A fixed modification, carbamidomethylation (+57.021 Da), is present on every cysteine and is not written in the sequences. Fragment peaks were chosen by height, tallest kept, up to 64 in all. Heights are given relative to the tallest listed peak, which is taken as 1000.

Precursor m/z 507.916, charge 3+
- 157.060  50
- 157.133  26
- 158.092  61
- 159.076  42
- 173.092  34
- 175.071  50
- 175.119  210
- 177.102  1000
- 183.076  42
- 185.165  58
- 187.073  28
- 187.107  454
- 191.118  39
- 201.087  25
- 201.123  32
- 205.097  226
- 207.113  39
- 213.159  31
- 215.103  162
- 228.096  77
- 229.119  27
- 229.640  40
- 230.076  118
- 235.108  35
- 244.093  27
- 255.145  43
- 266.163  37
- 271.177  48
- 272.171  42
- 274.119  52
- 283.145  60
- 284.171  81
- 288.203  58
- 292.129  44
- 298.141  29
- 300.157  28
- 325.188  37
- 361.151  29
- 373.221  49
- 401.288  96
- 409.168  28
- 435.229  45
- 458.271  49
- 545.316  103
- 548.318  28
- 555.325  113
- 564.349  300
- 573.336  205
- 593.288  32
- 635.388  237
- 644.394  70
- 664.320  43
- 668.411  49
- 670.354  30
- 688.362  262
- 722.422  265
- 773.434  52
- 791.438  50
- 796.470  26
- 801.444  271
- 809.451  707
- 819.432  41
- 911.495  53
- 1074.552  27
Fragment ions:
mz,ion
230.076,b3
555.325,y5
284.171,y2
911.495,y8
668.411,y6
266.163,y2-18
1074.552,y9
796.470,y7
Top hit: GGDAFYDQISALHK, 90%
PTMs: none
Monoisotopic mass: 1520.7260 Da
Share of listed intensity explained: 7%
Bond coverage: 7 of 13
Protein match: Replication-associated recombination protein A (ycaJ, Q1LQJ6)
Residues: 244-257
Species: Cupriavidus metallidurans
Probable second peptide in the scan: GFSSAYLLR (2+, m/z 507.27): y1 175.119, b2 205.097, y2 288.203, b3 292.129, y3 401.288, y4 564.349, y5 635.388, y6 722.422, y7 809.451

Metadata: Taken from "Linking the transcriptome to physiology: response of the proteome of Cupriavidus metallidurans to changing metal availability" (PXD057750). Sample from Cupriavidus metallidurans CH34. Sample conditions: medium: Tris-buffered mineral salt medium with sodium gluconate. Protease: trypsin. The measurements used Orbitrap Exploris 480 as the mass spectrometer and HCD for fragmentation.